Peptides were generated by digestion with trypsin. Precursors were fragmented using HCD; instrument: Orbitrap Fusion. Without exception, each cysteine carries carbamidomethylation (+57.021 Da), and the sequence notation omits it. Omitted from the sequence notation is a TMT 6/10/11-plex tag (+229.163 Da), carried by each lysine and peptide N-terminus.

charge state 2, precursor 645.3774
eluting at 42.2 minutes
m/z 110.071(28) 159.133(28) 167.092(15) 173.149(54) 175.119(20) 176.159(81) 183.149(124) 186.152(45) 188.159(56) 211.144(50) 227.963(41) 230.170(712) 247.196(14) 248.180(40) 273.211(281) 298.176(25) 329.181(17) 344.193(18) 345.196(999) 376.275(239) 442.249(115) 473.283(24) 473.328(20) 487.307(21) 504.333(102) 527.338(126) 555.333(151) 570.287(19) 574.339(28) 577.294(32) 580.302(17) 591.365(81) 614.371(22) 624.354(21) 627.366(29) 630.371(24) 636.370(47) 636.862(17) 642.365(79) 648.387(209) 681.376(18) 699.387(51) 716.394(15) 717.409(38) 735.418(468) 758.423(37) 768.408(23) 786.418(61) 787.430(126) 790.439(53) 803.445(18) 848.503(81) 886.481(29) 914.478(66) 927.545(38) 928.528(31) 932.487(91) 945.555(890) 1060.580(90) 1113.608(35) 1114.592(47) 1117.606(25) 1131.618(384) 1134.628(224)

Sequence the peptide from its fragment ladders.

The precursor is at m/z 645.3774, its charge is 2+, and its neutral mass is 1288.740 Da.

y series | from C-terminus | start H2O + H+ (19.018):
y1 376.275: +357.257 = K(+229.16)
y2 504.333: +128.058 = Q
y3 591.365: +87.032 = S
y4 648.387: +57.022 = G
y5 735.418: +87.031 = S
y6 848.503: +113.085 = L/I
y7 945.555: +97.052 = P
Difference between MH+ and the last y ion: 344.19 = D with the terminal +229.16

Take a proton (1.007) as the start and read the b series from the N-terminus:
b1 345.196: +344.189 = D with the terminal +229.16
b2 442.249: +97.053 = P
b3 555.333: +113.084 = L/I
b4 642.365: +87.032 = S
b5 699.387: +57.022 = G
b6 786.418: +87.031 = S
b7 914.478: +128.060 = Q
Last b -> MH+ - H2O (whole peptide): 357.26 = K(+229.16)

The peptide that matches is DPISGSQK, with a calculated mass of 1288.739 Da. These steps cannot tell L from I.

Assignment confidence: secure, 99%
Identified fragments:
int PI-CO: 183.149
int PI: 211.144
intact tag: 230.170
int PIS: 298.176
b1+: 345.196
y1+: 376.275
b2+: 442.249
y7++: 473.283
y2-NH3+: 487.307
y2+: 504.333
a3+: 527.338
b3+: 555.333
int PISGSQ: 570.287
y3-NH3+: 574.339
y3+: 591.365
a4+: 614.371
b4-H2O+: 624.354
y4-H2O+: 630.371
precursor-H2O++: 636.370
precursor-NH3++: 636.862
b4+: 642.365
y4+: 648.387
b5-H2O+: 681.376
b5+: 699.387
y5-H2O+: 717.409
y5+: 735.418
a6+: 758.423
b6-H2O+: 768.408
b6+: 786.418
y6+: 848.503
a7+: 886.481
b7+: 914.478
y7-H2O+: 927.545
y7-NH3+: 928.528
y7+: 945.555